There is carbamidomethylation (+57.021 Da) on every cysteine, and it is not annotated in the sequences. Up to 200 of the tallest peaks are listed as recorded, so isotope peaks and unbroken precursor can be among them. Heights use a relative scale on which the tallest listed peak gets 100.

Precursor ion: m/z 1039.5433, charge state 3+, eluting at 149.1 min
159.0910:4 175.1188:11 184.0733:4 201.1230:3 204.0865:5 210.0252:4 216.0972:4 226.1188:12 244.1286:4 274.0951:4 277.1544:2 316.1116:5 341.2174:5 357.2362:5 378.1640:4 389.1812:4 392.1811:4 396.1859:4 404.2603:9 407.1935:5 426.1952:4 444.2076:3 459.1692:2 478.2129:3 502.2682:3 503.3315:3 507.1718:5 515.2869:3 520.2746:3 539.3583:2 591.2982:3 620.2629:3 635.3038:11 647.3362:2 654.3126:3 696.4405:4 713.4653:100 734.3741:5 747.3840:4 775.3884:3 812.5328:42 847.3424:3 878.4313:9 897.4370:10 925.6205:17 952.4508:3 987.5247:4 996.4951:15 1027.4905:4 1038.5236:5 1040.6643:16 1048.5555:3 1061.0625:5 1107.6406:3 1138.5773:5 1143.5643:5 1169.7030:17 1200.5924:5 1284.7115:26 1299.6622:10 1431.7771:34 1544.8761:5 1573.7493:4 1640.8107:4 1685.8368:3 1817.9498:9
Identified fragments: y1 +R (175.1188), y3 +TK (404.2603), y4 +V (503.3315), y6 +PL (713.4653), y6++ (357.2362), y7 +V (812.5328), y8 +I (925.6205), y10 +ED (1169.7030), y11 +D (1284.7115), y12 +F (1431.7771), y13 +I (1544.8761), y16 +GSE (1817.9498), y18++ +GV (987.5247), y19++ +F (1061.0625), b2 +DK (244.1286), b3 +Y (407.1935), b4 +L (520.2746), b5 +D (635.3038), b6 +V (734.3741), b7 +Y (897.4370), b8 +V (996.4951), b9 +F (1143.5643), b10 +G (1200.5924), b11 +V (1299.6622), b15 (1685.8368), y6-NH3 (696.4405), b2-H2O (226.1188), b3-H2O (389.1812), b4-H2O (502.2682), internal VT (201.1230), internal YL (277.1544), internal DVY (378.1640), internal YLD (392.1811), internal FDED (507.1718)
Candidates, best first:
* DKYLDVYVFGVGSEIFDEDIVPLVTKR: secure
Modifications: none
Formula: C145H222N32O44
Error: -1.2 ppm
Backbone bonds with an ion: 20 of 26
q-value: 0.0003
Species: Salmo salar
Neutral mass: 3115.608 Da

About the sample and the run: The specimen is from Salmo salar. Recorded for this sample: material: blood plasma. The protein sample was treated with trypsin for digestion. Note that the instrument was Q Exactive.